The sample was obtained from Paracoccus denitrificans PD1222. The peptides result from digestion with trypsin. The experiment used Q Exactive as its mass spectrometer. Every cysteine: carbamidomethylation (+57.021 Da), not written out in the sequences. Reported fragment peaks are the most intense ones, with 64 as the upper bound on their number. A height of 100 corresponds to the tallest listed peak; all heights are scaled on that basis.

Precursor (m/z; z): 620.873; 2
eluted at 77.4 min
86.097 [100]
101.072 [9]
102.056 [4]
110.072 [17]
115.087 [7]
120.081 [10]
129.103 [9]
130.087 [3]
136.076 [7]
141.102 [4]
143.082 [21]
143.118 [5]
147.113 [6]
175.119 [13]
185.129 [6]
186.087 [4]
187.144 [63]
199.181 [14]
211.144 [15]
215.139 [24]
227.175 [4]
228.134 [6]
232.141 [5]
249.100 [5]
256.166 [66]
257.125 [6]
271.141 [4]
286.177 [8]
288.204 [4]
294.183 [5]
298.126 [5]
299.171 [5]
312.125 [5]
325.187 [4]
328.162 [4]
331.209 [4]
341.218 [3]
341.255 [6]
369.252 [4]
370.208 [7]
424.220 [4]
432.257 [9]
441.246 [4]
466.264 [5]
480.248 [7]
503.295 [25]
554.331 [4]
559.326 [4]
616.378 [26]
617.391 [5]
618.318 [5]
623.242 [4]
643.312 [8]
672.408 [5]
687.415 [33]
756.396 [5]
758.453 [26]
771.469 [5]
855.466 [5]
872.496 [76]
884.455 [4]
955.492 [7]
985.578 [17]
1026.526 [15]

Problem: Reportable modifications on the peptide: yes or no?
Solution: Negative.

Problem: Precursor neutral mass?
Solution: With 1.00728 as the proton mass, (m/z − 1.00728) × 2 = 1239.731 Da.

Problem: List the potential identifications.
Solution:
  AALINAAIATVGR | 99%

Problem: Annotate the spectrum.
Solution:
mz,ion
86.097,L/I immonium
872.496,y9
256.166,b3
687.415,y7
616.378,y6
758.453,y8
503.295,y5
143.082,b2
985.578,y10
199.181,internal-LI-CO
175.119,y1
432.257,y4
286.177,internal-IAT
370.208,internal-INAA
115.087,a2
228.134,internal-IN
257.125,internal-NAA
341.255,a4
185.129,internal-AL
299.171,internal-INA
855.466,y9-NH3
466.264,b5-NH3
232.141,y2
186.087,internal-NA
369.252,b4
227.175,internal-LI
331.209,y3
554.331,b6
341.218,internal-LIN

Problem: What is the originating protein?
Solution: HTH-type transcriptional regulator BetI (betI, A1B399), residues 12 to 24.

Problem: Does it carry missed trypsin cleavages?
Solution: Zero missed sites.

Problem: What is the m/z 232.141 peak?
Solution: You are looking at y2 at m/z 232.141, which corresponds to the last 2 residues (GR), charge 1+.

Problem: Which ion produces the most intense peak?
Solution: m/z: 86.097 | Ion: L/I immonium | Description: the immonium ion of leucine or isoleucine